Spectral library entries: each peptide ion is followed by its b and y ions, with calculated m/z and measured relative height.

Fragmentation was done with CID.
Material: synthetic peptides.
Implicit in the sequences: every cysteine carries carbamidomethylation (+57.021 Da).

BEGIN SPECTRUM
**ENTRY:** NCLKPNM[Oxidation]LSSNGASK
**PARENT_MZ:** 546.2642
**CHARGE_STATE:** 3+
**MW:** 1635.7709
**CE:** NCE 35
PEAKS
275.08;130 b2
388.16;50 b3
437.70;60 b7^2
455.72;20 y9^2
476.25;20 y5
494.24;40 b8^2
516.26;10 b4
537.76;40 b9^2
561.27;90 y11^2
563.28;90 y6
625.31;160 y12^2
650.31;250 y7
681.86;1000 y13^2
761.87;50 y14^2
763.39;90 y8
1121.53;10 y11
END SPECTRUM

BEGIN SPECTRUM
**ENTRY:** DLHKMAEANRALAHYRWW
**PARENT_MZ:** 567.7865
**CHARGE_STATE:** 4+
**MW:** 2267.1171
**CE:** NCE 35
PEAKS
348.68;121 b6^2
366.18;182 b3
413.20;61 b7^2
450.90;91 b12^3
459.72;61 y6^2
474.58;61 b13^3
494.27;91 b4
505.74;61 b9^2
520.27;151 b14^3
524.93;91 y12^3
547.28;151 y3
548.61;151 y13^3
551.78;61 y8^2
583.79;30 b10^2
619.31;91 b11^2
625.31;61 b5
626.66;121 b16^3
629.83;364 y9^2
675.85;151 b12^2
686.85;61 y10^2
688.68;151 b17^3
710.34;697 y4
711.37;1000 b13^2
722.37;151 y11^2
779.90;61 b14^2
786.89;151 y12^2
822.41;424 y13^2
825.39;91 b7
847.40;91 y5
887.93;545 y14^2
918.44;30 y6
END SPECTRUM

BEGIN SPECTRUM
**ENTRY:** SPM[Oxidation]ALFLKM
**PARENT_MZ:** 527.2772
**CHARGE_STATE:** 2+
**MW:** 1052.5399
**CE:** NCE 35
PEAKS
150.06;40 y1
185.09;40 b2
278.15;410 y2
326.20;30 y5^2
332.13;90 b3
391.24;190 y3
403.16;260 b4
435.23;370 y7^2
452.75;220 b8^2
483.76;570 y8^2
516.25;360 b5
538.31;360 y4
651.39;220 y5
663.32;270 b6
722.43;330 y6
776.40;1000 b7
869.46;190 y7
904.50;290 b8
END SPECTRUM

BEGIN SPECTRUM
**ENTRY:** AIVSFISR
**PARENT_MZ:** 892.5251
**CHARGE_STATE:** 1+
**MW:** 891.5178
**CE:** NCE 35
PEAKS
262.15;70 y2
284.20;99 b3
371.23;225 b4
375.24;239 y3
518.30;1000 b5
522.30;394 y4
609.34;324 y5
631.38;521 b6
708.40;282 y6
718.41;183 b7
821.49;99 y7
END SPECTRUM

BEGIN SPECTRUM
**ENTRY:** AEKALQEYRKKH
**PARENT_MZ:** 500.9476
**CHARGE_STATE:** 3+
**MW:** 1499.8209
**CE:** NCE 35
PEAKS
201.09;60 b2
284.69;10 y4^2
329.18;20 b3
366.22;250 y5^2
385.71;10 b7^2
400.22;70 b4
430.74;20 y6^2
467.24;20 b8^2
494.77;110 y7^2
513.30;20 b5
551.31;300 y8^2
568.37;50 y4
586.83;570 y9^2
641.36;20 b6
650.88;1000 y10^2
673.38;60 b11^2
715.40;40 y11^2
731.43;20 y5
770.40;60 b7
860.47;10 y6
933.47;20 b8
END SPECTRUM